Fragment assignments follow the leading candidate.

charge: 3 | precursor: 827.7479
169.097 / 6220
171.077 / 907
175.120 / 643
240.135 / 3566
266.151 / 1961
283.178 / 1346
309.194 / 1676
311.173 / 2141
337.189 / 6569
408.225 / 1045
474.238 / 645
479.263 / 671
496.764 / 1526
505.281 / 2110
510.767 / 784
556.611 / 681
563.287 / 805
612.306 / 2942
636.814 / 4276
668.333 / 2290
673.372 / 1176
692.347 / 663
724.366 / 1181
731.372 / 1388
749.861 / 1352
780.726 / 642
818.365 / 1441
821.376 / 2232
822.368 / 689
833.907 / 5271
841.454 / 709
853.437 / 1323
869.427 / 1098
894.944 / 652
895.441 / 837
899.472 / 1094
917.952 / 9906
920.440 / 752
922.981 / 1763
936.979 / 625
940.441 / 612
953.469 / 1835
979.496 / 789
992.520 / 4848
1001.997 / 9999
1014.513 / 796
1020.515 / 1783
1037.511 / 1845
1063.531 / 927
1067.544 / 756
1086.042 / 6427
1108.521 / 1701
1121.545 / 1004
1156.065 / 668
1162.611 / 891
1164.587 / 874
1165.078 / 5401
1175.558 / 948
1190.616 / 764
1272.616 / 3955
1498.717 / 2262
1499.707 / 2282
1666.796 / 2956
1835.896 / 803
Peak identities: 821.38 [y7] | 1175.56 [y10 +PKE] | 1272.62 [y11 +P] | 636.81 [y11++] | 1498.72 [y13 +PE] | 749.86 [y13++] | 1666.80 [y15 +PA] | 833.91 [y15++] | 869.43 [y16++ +A] | 917.95 [y17++ +P] | 953.47 [y18++ +A] | 1002.00 [y19++ +P] | 1037.51 [y20++ +A] | 1086.04 [y21++ +P] | 240.14 [b3 +AAP] | 311.17 [b4 +A] | 408.23 [b5 +P] | 479.26 [b6 +A] | 283.18 [a4] | 169.10 [internal-AP] | 266.15 [internal-PAP] | 337.19 [internal-APAP] | 505.28 [internal-PAPAPA] | 563.29 [internal-PAPAPE]
Call: AAPAPAPAPAPAPEPPKEPEFDAS[Formyl]K
Chance of being right: 80%
Precursor neutral mass: 2480.222 Da

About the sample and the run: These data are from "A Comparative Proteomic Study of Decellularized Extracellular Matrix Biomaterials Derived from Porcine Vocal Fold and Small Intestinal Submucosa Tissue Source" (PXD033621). The sample material stems from Sus scrofa. The sample: material: vocal fold; treatment: decellularized. The digesting enzyme was trypsin. The spectra were recorded on Orbitrap Fusion.